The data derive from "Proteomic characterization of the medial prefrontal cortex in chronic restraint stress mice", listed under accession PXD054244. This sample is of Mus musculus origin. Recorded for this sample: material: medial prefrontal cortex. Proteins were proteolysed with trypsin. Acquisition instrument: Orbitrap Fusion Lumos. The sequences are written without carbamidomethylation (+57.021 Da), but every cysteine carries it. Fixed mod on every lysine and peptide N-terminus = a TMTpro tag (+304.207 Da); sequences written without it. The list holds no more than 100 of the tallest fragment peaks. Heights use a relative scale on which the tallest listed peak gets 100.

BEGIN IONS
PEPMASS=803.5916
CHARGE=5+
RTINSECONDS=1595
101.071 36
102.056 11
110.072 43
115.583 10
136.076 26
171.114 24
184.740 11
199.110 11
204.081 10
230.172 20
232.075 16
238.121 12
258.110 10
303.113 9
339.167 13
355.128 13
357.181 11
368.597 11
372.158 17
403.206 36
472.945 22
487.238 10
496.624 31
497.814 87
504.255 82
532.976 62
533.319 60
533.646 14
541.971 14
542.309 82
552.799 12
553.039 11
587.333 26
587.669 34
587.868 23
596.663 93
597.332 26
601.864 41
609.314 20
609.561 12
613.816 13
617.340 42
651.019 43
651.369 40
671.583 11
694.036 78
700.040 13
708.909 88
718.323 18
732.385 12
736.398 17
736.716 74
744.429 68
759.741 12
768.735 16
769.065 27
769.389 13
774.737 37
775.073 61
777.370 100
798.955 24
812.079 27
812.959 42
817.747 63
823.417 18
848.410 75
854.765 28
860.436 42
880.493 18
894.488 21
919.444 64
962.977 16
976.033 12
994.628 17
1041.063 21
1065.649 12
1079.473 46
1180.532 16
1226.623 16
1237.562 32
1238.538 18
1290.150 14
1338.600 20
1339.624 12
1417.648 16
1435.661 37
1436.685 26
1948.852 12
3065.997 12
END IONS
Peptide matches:
  KAADAHVDAHYYEQNEQPTGTCAACITGGNR, 99%
PTMs: only the fixed ones; Mass error: +4.3 ppm; Bonds covered: 23 of 30; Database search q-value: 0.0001; Source protein: Adenosine kinase (Adk, P55264)
Fragment matches: y4+ (403.21), y5+ (504.26), y6+ (617.34), y7+ (777.37), y8+ (848.41), y9+ (919.44), y10+ (1079.47), y11+ (1180.53), y12+ (1237.56), y13+ (1338.60), y14+ (1435.66), y14++ (718.32), b4+ (994.63), b4++ (497.81), b5+ (1065.65), b6++ (601.86), b8++ (708.91), b8+++ (472.95), b9++ (744.43), b9+++ (496.62), b10++ (812.96), b10+++ (542.31), b11++ (894.49), b11+++ (596.66), b12++ (976.03), b12+++ (651.02), b13+++ (694.04), b14+++ (736.72), b15+++ (774.74), b16+++ (817.75), b17++ (1290.15), b17+++ (860.44), y14-H2O+ (1417.65), internal PT-CO (171.11), internal PT (199.11), internal CA-CO (204.08), internal CA (232.08), internal EQ (258.11), internal CAA (303.11), internal PTGT (357.18), Imm-Q (101.07), Imm-E (102.06), Imm-H (110.07), Imm-Y (136.08), b15+++ M+1 (775.07)